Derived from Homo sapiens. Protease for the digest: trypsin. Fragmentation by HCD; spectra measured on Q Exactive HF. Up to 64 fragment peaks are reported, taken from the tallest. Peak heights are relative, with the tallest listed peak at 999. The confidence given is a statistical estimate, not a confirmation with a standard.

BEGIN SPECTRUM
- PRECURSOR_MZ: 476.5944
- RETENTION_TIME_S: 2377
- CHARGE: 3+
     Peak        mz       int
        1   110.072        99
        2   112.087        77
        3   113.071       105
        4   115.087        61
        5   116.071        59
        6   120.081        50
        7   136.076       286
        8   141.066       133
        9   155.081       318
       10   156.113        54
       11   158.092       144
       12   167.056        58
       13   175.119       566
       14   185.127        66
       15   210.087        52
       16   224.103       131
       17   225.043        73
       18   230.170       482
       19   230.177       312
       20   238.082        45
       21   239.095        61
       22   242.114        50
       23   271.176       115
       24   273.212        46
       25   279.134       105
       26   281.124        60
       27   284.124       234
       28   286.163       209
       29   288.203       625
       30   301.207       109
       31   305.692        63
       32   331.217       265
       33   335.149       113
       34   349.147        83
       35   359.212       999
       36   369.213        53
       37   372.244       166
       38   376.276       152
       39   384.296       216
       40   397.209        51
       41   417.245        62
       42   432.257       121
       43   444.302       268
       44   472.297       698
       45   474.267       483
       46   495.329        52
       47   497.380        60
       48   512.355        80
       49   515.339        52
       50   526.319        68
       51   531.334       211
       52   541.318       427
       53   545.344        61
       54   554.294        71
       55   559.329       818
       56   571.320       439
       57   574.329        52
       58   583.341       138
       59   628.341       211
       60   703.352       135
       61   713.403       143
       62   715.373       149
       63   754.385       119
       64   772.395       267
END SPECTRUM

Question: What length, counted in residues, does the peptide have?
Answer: 12 residues in total.

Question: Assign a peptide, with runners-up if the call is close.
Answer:
1. [TMT6plex]-EISPGSGPGEIR: 0.99

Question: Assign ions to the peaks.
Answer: 112.09 Imm-R-NH3; 155.08 internal PG; 158.09 y1-NH3; 175.12 y1; 224.10 internal SPG-H2O; 230.17 whole tag; 242.11 internal SPG; 271.18 y2-NH3; 284.12 internal PGE; 286.16 y5++; 288.20 y2; 331.22 a1; 359.21 b1; 397.21 internal PGEI; 417.25 y3; 444.30 a2; 472.30 b2; 474.27 y4; 531.33 a3; 541.32 b3-H2O; 554.29 y5-NH3; 559.33 b3; 571.32 y5; 628.34 y6; 713.40 b5; 715.37 y7; 754.39 y8-H2O; 772.40 y8

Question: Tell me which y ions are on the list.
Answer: y1, y2, y3, y4, y5, y6, y7 and y8.

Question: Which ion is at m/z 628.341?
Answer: The peak at m/z 628.341 is the ion y6, which here means the last 6 residues (GPGEIR), charge 1+.

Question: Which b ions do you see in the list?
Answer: b1, b2, b3 and b5.